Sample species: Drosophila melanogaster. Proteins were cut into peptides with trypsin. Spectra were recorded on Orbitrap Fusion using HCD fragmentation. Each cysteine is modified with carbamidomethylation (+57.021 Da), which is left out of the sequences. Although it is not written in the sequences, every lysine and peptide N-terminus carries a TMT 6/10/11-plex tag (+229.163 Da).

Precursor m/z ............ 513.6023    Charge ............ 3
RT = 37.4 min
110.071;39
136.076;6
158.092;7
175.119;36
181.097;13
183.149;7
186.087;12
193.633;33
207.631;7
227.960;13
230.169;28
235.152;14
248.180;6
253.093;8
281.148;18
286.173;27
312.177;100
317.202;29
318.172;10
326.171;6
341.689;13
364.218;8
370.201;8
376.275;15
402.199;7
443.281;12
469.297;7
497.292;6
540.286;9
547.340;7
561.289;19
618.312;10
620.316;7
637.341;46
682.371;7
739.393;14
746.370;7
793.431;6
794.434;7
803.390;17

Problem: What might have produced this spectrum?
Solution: SPM(ox)GQGVPLDHR
Certainty: very strong, 99%

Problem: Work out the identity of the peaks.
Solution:
H immonium 110.071
y1-NH3 158.092
y1 175.119
internal-GQ 186.087
cleaved tag 230.169
internal-DH 253.093
y2 312.177
b1 317.202
internal-PLD 326.171
b3-CH4SO 497.292
y4 540.286
b3 561.289
b4 618.312
y5-NH3 620.316
y5 637.341
b5-CH4SO 682.371
b6-CH4SO 739.393
b5 746.370
y7 793.431
b6 803.390

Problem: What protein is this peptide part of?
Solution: RNA-binding protein spenito (nito, Q7KMJ6), residues 203 to 214.

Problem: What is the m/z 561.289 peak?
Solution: m/z 561.289 is due to b3, that is, the first 3 residues (SPM), charge 1+.